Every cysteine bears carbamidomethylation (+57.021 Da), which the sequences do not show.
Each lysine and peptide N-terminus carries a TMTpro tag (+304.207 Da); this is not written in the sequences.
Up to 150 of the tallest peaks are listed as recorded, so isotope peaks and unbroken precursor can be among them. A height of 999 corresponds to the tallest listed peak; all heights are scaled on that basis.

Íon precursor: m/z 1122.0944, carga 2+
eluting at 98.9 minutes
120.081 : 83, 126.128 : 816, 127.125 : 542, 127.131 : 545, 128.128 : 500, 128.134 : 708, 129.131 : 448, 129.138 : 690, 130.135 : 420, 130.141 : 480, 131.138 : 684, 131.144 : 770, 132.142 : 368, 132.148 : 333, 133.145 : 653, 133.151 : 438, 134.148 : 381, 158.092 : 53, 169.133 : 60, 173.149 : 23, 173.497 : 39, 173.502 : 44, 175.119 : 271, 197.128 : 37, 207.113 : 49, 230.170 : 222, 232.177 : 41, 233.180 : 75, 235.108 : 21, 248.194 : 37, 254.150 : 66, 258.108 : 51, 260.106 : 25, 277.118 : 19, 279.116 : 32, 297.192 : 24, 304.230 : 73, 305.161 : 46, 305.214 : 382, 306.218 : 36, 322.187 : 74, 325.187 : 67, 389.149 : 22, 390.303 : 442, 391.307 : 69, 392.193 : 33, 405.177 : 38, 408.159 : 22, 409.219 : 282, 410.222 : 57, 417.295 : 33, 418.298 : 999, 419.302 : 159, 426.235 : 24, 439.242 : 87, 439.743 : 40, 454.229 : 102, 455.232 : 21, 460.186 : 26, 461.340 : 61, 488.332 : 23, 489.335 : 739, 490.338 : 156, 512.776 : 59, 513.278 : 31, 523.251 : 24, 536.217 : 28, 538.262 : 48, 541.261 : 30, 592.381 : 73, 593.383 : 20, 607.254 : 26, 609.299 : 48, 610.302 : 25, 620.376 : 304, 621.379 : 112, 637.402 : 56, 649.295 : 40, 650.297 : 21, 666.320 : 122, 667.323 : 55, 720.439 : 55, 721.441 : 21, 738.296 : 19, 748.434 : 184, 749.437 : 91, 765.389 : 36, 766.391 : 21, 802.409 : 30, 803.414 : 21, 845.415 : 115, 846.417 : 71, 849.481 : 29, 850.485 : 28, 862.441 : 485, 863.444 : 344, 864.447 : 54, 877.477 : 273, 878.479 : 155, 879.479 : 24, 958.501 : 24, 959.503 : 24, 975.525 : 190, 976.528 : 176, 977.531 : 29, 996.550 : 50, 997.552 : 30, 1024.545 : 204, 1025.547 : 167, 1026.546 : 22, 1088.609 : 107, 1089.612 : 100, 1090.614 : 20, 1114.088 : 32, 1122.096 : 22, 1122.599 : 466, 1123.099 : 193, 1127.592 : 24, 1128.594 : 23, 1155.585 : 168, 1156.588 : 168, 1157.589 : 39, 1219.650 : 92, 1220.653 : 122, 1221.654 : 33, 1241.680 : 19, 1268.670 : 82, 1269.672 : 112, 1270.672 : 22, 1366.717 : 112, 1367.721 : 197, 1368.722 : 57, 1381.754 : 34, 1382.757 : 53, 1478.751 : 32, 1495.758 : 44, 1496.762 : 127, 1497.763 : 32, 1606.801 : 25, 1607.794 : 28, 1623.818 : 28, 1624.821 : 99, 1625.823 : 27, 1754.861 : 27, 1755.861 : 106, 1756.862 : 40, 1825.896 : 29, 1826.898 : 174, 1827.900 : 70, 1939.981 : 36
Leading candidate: LAMQEFMILPVGAESFR - 0.99
Chemical formula: C96[13C]7H164N22[15N]2O27S2 | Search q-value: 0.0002 | Precursor neutral mass: 2242.174 Da | Order not fixed by the main ion series: none
Matched peaks: [(120.081, "immonium F"), (126.128, "tag reporter"), (127.125, "tag reporter"), (127.131, "tag reporter"), (128.128, "tag reporter"), (128.134, "tag reporter"), (129.131, "tag reporter"), (129.138, "tag reporter"), (130.135, "tag reporter"), (130.141, "tag reporter"), (131.138, "tag reporter"), (131.144, "tag reporter"), (132.142, "tag reporter"), (132.148, "tag reporter"), (133.145, "tag reporter"), (133.151, "tag reporter"), (134.148, "tag reporter"), (158.092, "y_1-NH3"), (169.133, "PV-CO internal"), (175.119, "y_1"), (197.128, "PV internal"), (207.113, "SF-CO internal"), (235.108, "SF internal"), (254.150, "PVG internal"), (258.108, "QE internal"), (260.106, "MQ internal"), (277.118, "EF internal"), (279.116, "FM internal"), (305.161, "y_2-NH3"), (305.214, "whole tag"), (306.218, "whole tag 13C"), (322.187, "y_2"), (325.187, "PVGA internal"), (389.149, "MQE internal"), (390.303, "a_1"), (391.307, "a_1 13C"), (392.193, "y_3-NH3"), (405.177, "QEF internal"), (408.159, "EFM internal"), (409.219, "y_3"), (410.222, "y_3 13C"), (418.298, "b_1"), (419.302, "b_1 13C"), (454.229, "PVGAE internal"), (455.232, "PVGAE internal 13C"), (460.186, "AMQE internal"), (461.340, "a_2"), (489.335, "b_2"), (490.338, "b_2 13C"), (536.217, "MQEF internal"), (538.262, "y_4"), (541.261, "PVGAES internal"), (592.381, "a_3"), (593.383, "a_3 13C"), (609.299, "y_5"), (610.302, "y_5 13C"), (620.376, "b_3"), (621.379, "b_3 13C"), (649.295, "y_6-NH3"), (650.297, "y_6-NH3 13C"), (666.320, "y_6"), (667.323, "y_6 13C"), (720.439, "a_4"), (721.441, "a_4 13C"), (748.434, "b_4"), (749.437, "b_4 13C"), (765.389, "y_7"), (766.391, "y_7 13C"), (845.415, "y_8-NH3"), (846.417, "y_8-NH3 13C"), (849.481, "a_5"), (850.485, "a_5 13C"), (862.441, "y_8"), (863.444, "y_8 13C"), (864.447, "y_8 13C2"), (877.477, "b_5"), (878.479, "b_5 13C"), (879.479, "b_5 13C2"), (958.501, "y_9-NH3"), (959.503, "y_9-NH3 13C"), (975.525, "y_9"), (976.528, "y_9 13C"), (977.531, "y_9 13C2"), (996.550, "a_6"), (997.552, "a_6 13C"), (1024.545, "b_6"), (1025.547, "b_6 13C"), (1026.546, "b_6 13C2"), (1088.609, "y_10"), (1089.612, "y_10 13C"), (1090.614, "y_10 13C2"), (1122.096, "precursor²⁺"), (1127.592, "a_7"), (1128.594, "a_7 13C"), (1155.585, "b_7"), (1156.588, "b_7 13C"), (1157.589, "b_7 13C2"), (1219.650, "y_11"), (1220.653, "y_11 13C"), (1221.654, "y_11 13C2"), (1268.670, "b_8"), (1269.672, "b_8 13C"), (1270.672, "b_8 13C2"), (1366.717, "y_12"), (1381.754, "b_9"), (1382.757, "b_9 13C"), (1495.758, "y_13"), (1606.801, "y_14-NH3"), (1607.794, "y_14-NH3 13C"), (1623.818, "y_14"), (1754.861, "y_15"), (1825.896, "y_16")]

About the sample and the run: Sample origin: Rattus norvegicus. Recorded for this sample: material: whole brain. Protease for the digest: trypsin. MS/MS on Orbitrap Fusion, fragmentation by HCD.